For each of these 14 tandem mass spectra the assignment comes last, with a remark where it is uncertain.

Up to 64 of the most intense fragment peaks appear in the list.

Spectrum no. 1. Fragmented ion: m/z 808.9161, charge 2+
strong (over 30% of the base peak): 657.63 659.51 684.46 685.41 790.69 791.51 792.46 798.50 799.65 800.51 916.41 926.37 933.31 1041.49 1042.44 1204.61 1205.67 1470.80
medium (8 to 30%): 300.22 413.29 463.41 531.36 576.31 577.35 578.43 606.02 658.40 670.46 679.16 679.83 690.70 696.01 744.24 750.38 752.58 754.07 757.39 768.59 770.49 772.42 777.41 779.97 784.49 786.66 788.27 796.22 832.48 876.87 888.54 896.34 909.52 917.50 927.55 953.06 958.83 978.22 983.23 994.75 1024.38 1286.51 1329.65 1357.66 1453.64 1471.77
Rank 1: LGELYDQNPQQAIK, 99%
Modified residues: none
Calculated mass: 1615.8206 Da
Observed mass: 1615.818 Da
Explained peaks: b_3 (300.22); b_4 (413.29); b_5 (576.31); y_11++ (659.51); y_6 (684.46); y_6 13C (685.41); y_13++ (752.58); y_7 (798.50); y_8-NH3 (909.52); b_8-NH3 (916.41); b_8-NH3 13C (917.50); y_8 (926.37); y_8 13C (927.55); b_8 (933.31); y_9 (1041.49); y_9 13C (1042.44); y_10 (1204.61); y_10 13C (1205.67); b_11 (1286.51); b_12 (1357.66); b_13-NH3 (1453.64); b_13 (1470.80); b_13 13C (1471.77)

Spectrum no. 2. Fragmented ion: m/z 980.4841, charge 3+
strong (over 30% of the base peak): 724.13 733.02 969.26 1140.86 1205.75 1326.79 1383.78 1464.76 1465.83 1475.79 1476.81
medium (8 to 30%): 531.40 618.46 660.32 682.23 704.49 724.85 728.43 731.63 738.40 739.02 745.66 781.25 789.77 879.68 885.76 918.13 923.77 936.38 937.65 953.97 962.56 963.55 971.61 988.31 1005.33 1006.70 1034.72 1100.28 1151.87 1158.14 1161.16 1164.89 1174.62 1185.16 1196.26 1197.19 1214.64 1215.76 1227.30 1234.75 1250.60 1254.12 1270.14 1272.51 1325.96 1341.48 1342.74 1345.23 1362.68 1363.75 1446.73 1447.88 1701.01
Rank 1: LIDGNFPNYTQVIPTDYENTIEINR, 90%
Modified residues: none
Calculated mass: 2938.4349 Da
Observed mass: 2938.430 Da
Explained peaks: y_4 (531.40); b_6 (660.32); y_12-H2O++ (724.13); y_6-NH3 (728.43); y_12++ (733.02); b_13++ (738.40); y_13++ (789.77); y_16++ (953.97); y_19++ (1140.86); b_21-H2O++ (1196.26); b_12 (1362.68); b_12 13C (1363.75); y_12-H2O (1446.73); y_12-H2O 13C (1447.88); y_12 (1464.76); y_12 13C (1465.83); b_13 (1475.79); b_13 13C (1476.81)

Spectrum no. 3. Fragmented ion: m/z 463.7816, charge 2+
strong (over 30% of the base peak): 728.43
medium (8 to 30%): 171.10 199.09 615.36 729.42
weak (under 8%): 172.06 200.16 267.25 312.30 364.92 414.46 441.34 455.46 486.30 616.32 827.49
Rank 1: VVLEPLEK, 99%
Modified residues: none
Calculated mass: 925.5484 Da
Observed mass: 925.549 Da
Explained peaks: a_2 (171.10); b_2 (199.09); b_3 (312.30); y_6++ (364.92); b_4 (441.34); y_4 (486.30); y_5 (615.36); y_5 13C (616.32); y_6 (728.43); y_6 13C (729.42); y_7 (827.49)

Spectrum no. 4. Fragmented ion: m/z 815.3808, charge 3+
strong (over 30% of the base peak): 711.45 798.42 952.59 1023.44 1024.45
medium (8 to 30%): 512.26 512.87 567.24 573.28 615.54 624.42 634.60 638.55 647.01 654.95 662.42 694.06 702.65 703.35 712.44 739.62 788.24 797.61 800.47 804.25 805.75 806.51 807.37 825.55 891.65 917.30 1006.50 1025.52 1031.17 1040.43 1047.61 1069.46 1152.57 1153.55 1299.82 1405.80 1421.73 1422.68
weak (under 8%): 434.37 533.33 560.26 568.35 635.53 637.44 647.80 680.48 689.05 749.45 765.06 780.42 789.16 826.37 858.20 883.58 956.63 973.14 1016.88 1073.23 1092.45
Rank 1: KNM[Oxidation]GIDIENNFEPTYEVTADK, 99%
Modified residues: oxidation on M3
Calculated mass: 2443.1213 Da
Observed mass: 2443.121 Da
Explained peaks: y_4 (434.37); y_9++ (512.26); y_5 (533.33); b_5 (560.26); b_10++ (573.28); b_11++ (647.01); y_6 (662.42); b_12++ (711.45); b_7 (788.24); b_7 13C (789.16); y_7-H2O (807.37); y_7 (825.55); y_7 13C (826.37); b_8 (917.30); b_16++ (956.63); y_9 (1023.44); y_9 13C (1024.45); b_18-H2O++ (1047.61); y_10 (1152.57); y_10 13C (1153.55); b_12 (1421.73)

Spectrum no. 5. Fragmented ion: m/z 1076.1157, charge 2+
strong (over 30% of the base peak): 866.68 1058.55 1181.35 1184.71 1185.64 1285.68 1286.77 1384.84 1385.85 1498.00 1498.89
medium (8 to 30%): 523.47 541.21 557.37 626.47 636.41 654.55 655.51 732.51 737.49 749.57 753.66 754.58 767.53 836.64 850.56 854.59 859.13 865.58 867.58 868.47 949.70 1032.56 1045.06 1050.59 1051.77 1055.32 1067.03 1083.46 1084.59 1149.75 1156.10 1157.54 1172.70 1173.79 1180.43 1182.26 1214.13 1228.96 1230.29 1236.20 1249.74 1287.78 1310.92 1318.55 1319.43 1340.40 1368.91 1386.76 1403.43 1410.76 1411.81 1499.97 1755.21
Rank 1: IPVSGSIIVTTPQDIALLDAK, 80%; else IPVSGSIIVTTPQDIALIDAK, 10%
Observed mass: 2150.217 Da
Explained peaks, assuming the first: b_6-H2O (523.47); b_6 (541.21); a_7 (626.47); b_7-H2O (636.41); b_7 (654.55); b_7 13C (655.51); b_8-H2O or y_14++ (749.57); b_8 (767.53); b_9 (866.68); b_9 13C (867.58); b_10-H2O (949.70); b_11-H2O (1050.59); b_11-H2O 13C (1051.77); prec-H2O++ (1067.03); y_10 (1083.46); y_10 13C (1084.59); y_11 (1184.71); y_12 (1285.68); y_12 13C (1286.77); y_13 (1384.84); y_13 13C (1385.85); y_14 (1498.00); y_14 13C (1498.89); y_17 (1755.21)

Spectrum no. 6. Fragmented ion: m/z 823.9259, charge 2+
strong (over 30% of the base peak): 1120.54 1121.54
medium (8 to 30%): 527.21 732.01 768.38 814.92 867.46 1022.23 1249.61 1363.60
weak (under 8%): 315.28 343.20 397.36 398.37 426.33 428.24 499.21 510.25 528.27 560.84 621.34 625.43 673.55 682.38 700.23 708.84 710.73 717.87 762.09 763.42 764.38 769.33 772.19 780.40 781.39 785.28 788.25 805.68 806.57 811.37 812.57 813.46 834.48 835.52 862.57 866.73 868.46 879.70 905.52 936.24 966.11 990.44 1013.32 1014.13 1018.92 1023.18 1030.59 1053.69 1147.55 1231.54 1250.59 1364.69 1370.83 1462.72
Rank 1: AIVNEPGVVFDDIMK, 99%
Modified residues: none
Calculated mass: 1645.8385 Da
Observed mass: 1645.837 Da
Explained peaks: a_5 (499.21); b_5-NH3 (510.25); b_5 (527.21); b_5 13C (528.27); y_10++ (560.84); y_5 (621.34); y_11++ (625.43); y_12++ (682.38); y_13++ (732.01); b_8-NH3 (763.42); b_8-NH3 13C (764.38); y_6 (768.38); y_6 13C (769.33); b_8 (780.40); b_8 13C (781.39); prec-H2O++ (814.92); y_7 (867.46); y_7 13C (868.46); y_10 (1120.54); y_10 13C (1121.54); y_11-H2O (1231.54); y_11 (1249.61); y_11 13C (1250.59); y_12 (1363.60); y_12 13C (1364.69); y_13 (1462.72)

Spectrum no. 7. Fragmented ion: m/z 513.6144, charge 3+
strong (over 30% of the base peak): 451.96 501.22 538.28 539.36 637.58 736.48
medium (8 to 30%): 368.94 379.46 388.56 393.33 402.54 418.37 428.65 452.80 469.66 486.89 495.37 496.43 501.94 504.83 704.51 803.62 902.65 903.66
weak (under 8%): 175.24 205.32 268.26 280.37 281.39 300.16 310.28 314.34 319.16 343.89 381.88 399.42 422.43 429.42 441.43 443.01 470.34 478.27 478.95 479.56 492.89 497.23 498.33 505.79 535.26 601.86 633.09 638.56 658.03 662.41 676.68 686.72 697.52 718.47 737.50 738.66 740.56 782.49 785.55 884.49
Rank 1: IGDLFGTVVVPFM[Oxidation]K, 99%
Modified residues: oxidation on M13
Calculated mass: 1537.8214 Da
Observed mass: 1537.821 Da
Explained peaks: b_3-H2O (268.26); y_6++ (368.94); b_8-H2O++ (393.33); b_4 (399.42); b_8++ (402.54); y_7++ (418.37); y_3 (441.43); b_9++ (451.96); b_10++ (501.22); y_4 (538.28); y_4 13C (539.36); y_5 (637.58); y_5 13C (638.56); b_7 (704.51); y_6 (736.48); y_6 13C (737.50); b_8 (803.62); b_9 (902.65); b_9 13C (903.66)

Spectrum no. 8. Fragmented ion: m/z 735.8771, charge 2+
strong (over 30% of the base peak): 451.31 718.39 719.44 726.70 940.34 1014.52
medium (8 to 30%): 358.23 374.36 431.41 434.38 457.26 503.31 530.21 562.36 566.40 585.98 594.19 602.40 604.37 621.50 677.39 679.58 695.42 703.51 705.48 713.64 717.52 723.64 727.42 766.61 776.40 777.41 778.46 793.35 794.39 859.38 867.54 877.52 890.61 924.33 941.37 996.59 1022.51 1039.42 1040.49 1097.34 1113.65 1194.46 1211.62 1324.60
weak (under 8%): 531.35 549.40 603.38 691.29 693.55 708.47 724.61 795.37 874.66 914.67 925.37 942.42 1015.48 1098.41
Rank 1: DLEVFTATYGNIK, 99%
Modified residues: none
Calculated mass: 1469.7402 Da
Observed mass: 1469.740 Da
Explained peaks: b_3 (358.23); y_3 (374.36); y_4 (431.41); y_8++ (434.38); b_4 (457.26); y_5 (594.19); b_5 (604.37); y_6-H2O or a_6 (677.39); y_6 (695.42); b_6 (705.48); prec-H2O++ (726.70); y_7 (766.61); b_7 (776.40); b_8-H2O (859.38); y_8 (867.54); b_8 (877.52); y_9-H2O (996.59); y_9 (1014.52); y_9 13C (1015.48); b_9-H2O (1022.51); b_9 (1040.49); y_10 (1113.65); b_11 (1211.62); b_12 (1324.60)

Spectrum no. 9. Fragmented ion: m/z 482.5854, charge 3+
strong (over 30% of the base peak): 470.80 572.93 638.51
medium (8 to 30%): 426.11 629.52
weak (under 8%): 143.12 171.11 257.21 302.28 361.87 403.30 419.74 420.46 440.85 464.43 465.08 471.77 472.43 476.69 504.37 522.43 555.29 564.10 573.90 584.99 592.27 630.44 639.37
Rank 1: GLMTTVHASTATQK, 90%
Modified residues: none
Calculated mass: 1444.7344 Da
Observed mass: 1444.734 Da
Explained peaks: a_2 (143.12); b_2 (171.11); y_2-H2O (257.21); y_12+++ (426.11); y_10++ (522.43); y_11++ (572.93); y_12-H2O++ (629.52); y_12++ (638.51)

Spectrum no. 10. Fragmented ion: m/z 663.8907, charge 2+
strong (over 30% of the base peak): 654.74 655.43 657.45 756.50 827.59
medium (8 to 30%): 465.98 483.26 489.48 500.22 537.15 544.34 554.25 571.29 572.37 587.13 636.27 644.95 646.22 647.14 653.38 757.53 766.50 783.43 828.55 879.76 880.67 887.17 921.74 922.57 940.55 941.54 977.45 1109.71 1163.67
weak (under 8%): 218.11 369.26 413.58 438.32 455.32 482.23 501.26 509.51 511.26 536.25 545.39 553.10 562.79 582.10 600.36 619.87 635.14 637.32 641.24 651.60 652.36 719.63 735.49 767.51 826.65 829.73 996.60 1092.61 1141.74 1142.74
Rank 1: ANSNLAVLNVLAK, 99%
Modified residues: none
Calculated mass: 1325.7667 Da
Observed mass: 1325.767 Da
Explained peaks: y_2 (218.11); b_4-H2O (369.26); b_5-H2O (482.23); b_5-NH3 (483.26); b_5 (500.22); b_5 13C (501.26); y_5 (544.34); y_5 13C (545.39); b_6-NH3 (554.25); b_6 (571.29); b_6 13C (572.37); b_7-NH3 (653.38); prec-H2O++ (654.74); y_6 (657.45); y_7 (756.50); y_7 13C (757.53); b_8-NH3 (766.50); b_8 (783.43); y_8 (827.59); y_8 13C (828.55); y_9-H2O (922.57); y_9 (940.55); b_10 (996.60); b_11-NH3 (1092.61); b_11 (1109.71); y_11 (1141.74); y_11 13C (1142.74); b_12-NH3 (1163.67)

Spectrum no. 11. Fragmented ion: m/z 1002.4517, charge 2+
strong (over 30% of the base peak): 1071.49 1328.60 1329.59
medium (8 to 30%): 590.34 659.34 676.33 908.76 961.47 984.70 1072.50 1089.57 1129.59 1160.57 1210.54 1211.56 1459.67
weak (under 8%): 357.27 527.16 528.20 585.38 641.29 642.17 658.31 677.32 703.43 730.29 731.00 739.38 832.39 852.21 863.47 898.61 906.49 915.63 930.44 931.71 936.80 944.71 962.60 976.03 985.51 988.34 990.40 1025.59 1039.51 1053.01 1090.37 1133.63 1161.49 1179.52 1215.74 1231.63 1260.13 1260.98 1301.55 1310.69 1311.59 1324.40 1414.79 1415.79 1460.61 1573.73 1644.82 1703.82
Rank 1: STIENMPAAQEEIDDANR, 99%
Modified residues: none
Calculated mass: 2002.8902 Da
Observed mass: 2002.889 Da
Explained peaks: y_5 (590.34); b_6-H2O (658.31); b_6-NH3 (659.34); b_6 (676.33); b_6 13C (677.32); y_6 (703.43); y_7 (832.39); y_16++ (908.76); y_8 (961.47); y_8 13C (962.60); b_10-H2O (1025.59); y_9-H2O (1071.49); y_9 (1089.57); y_10 (1160.57); y_10 13C (1161.49); y_11 (1231.63); b_12 (1301.55); y_12-H2O (1310.69); y_12 (1328.60); y_12 13C (1329.59); b_13 (1414.79); b_13 13C (1415.79); y_13 (1459.67); y_13 13C (1460.61); y_14 (1573.73); b_15 (1644.82)

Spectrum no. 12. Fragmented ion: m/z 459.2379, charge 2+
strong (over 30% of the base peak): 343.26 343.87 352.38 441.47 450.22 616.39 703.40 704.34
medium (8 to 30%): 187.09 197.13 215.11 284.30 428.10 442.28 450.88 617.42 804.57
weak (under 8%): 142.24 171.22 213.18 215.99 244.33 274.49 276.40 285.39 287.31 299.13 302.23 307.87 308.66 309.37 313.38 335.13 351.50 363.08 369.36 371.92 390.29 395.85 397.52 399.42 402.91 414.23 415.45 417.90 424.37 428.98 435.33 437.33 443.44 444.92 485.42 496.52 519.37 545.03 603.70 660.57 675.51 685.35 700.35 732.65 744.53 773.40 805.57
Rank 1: ITSPENTR, 99%
Modified residues: none
Calculated mass: 916.4614 Da
Observed mass: 916.461 Da
Explained peaks: a_2 (187.09); b_2-H2O (197.13); b_2 (215.11); y_2 (276.40); b_3-H2O (284.30); b_3 (302.23); y_6++ (352.38); y_3 (390.29); b_4 (399.42); prec-H2O++ (450.22); y_4 (519.37); y_5 (616.39); y_5 13C (617.42); y_6-H2O (685.35); y_6 (703.40); y_6 13C (704.34); y_7 (804.57); y_7 13C (805.57)

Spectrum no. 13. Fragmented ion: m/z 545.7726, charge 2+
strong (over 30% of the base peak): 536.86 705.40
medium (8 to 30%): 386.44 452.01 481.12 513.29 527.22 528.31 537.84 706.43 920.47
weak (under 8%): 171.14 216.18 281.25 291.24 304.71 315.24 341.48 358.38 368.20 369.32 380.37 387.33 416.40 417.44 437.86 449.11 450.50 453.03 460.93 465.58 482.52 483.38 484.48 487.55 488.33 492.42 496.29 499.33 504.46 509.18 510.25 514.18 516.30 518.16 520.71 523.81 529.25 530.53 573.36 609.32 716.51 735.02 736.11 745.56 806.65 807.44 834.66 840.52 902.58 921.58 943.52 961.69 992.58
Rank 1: VANTPASDTSK, 99%
Modified residues: none
Calculated mass: 1089.5302 Da
Observed mass: 1089.531 Da
Explained peaks: b_2 (171.14); y_2-H2O (216.18); b_4-H2O (368.20); b_4 (386.44); b_4 13C (387.33); y_9-H2O++ (452.01); y_9++ (460.93); prec-H2O++ (536.86); y_7 (705.40); y_7 13C (706.43); y_9 (920.47); y_9 13C (921.58)

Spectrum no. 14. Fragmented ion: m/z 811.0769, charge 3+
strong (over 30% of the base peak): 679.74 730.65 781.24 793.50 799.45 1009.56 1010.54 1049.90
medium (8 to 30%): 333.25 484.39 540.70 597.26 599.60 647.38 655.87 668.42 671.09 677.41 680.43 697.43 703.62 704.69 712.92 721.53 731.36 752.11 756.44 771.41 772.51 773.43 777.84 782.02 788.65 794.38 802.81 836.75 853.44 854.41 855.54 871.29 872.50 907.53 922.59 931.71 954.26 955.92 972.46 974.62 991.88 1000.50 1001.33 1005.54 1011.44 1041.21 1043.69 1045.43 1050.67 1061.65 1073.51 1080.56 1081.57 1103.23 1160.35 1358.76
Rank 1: DIADNAATVTTPAESTNTIIVDAK, 90%
Modified residues: none
Calculated mass: 2430.2126 Da
Observed mass: 2430.209 Da
Explained peaks: y_3 (333.25); y_13++ (679.74); y_14++ (730.65); y_15++ (781.24); b_17++ (836.75); b_9-H2O (853.44); b_9-NH3 (854.41); b_9 (871.29); b_10 (972.46); y_9 (974.62); b_21-H2O++ (1041.21); b_21++ (1049.90); y_10 (1061.65); b_11 (1073.51); y_13 (1358.76)

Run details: Species in the dataset: Bathymodiolus thermophilus and Bathymodiolus azoricus. Sample conditions: material: gill tissue. The proteins underwent trypsin digestion. Low-resolution MS/MS; allow 0.5 m/z on fragment masses.